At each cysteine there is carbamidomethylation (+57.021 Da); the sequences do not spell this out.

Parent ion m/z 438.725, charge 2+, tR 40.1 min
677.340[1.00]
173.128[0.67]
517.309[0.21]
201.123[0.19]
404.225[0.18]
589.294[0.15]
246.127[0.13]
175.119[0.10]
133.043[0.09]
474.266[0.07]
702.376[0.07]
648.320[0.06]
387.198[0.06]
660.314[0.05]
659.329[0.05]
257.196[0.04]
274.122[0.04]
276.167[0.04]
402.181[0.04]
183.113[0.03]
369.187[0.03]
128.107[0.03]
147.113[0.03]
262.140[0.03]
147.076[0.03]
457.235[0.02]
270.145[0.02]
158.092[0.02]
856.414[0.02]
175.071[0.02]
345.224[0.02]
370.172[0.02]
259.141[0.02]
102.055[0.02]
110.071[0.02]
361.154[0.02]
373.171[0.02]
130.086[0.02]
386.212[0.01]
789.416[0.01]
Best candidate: SSLDEVAR (90%)
PTMs: none | Chemical formula: C35H61N11O15 | Backbone bonds with an ion: 6 of 7 | Protein: NADH dehydrogenase [ubiquinone] iron-sulfur protein 3, mitochondrial (g.18776, A0A1B6ERE2) | Observed mass: 875.435 Da | Residues the ladder does not order: V6-A7
Ions assigned:
m/z 175.119: y1
m/z 345.224: y3
m/z 474.266: y4
m/z 589.294: y5
m/z 702.376: y6
m/z 789.416: y7
m/z 175.071: b2
m/z 158.092: y1-NH3
m/z 270.145: b3-H2O
m/z 147.076: a2
m/z 102.055: imm(E)

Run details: The sample: organism: Cuerna striata; material: spermatostyles (pooled from several males); extract: SDS-PAGE gel slice, in-gel tryptic digest; fraction: gel slice 3. Protease: trypsin. The mass spectrometer was Orbitrap Fusion Lumos.